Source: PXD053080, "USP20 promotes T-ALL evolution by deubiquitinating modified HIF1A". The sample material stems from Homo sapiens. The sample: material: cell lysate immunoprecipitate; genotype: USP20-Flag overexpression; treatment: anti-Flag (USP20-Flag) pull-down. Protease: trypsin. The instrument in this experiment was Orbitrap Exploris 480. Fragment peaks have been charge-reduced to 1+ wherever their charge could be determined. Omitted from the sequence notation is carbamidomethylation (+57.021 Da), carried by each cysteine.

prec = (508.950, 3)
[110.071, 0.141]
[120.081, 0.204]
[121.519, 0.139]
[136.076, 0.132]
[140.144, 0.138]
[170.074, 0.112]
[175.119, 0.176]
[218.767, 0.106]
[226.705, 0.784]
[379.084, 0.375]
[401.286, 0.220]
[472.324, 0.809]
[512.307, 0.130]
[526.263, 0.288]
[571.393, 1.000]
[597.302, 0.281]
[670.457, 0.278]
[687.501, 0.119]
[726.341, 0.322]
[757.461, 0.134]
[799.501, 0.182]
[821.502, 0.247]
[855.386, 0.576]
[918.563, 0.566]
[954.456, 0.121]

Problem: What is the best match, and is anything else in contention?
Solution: HSSTLAEEVVALLR (confidence 99%)

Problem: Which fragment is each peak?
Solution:
175.119  y1 +R
401.286  y3 +LL
472.324  y4 +A
571.393  y5 +V
670.457  y6 +V
799.501  y7 +E
526.263  b5
597.302  b6 +A
726.341  b7 +E
855.386  b8 +E
954.456  b9 +V
110.071  imm. H

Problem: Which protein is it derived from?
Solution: E3 ubiquitin-protein ligase HERC2 (HERC2, O95714), residues 2138 to 2151.